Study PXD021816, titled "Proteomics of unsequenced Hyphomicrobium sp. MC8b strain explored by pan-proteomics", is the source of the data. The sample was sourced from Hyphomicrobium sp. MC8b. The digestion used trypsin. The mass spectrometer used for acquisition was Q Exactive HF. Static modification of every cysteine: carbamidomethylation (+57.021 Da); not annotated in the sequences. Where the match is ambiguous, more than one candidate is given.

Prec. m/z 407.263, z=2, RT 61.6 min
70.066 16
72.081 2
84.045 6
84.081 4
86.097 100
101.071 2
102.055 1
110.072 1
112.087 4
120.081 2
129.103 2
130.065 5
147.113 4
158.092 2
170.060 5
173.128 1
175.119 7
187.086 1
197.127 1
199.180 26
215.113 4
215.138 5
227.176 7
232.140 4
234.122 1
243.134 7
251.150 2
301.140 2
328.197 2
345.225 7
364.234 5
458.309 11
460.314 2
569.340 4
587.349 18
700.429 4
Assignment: LLEILGR, 65%; or ILEIIGR, 30%
Annotation for the first candidate: 175.119 -> y1; 232.140 -> y2; 345.225 -> y3; 458.309 -> y4; 587.349 -> y5; 700.429 -> y6; 227.176 -> b2; 158.092 -> y1-NH3; 215.113 -> y2-NH3; 328.197 -> y3-NH3; 569.340 -> y5-H2O; 199.180 -> a2; 215.138 -> internal-LE-CO; 243.134 -> internal-LE; 84.045 -> imm. E-H2O; 86.097 -> imm. L/I; 102.055 -> imm. E; 112.087 -> imm. R-NH3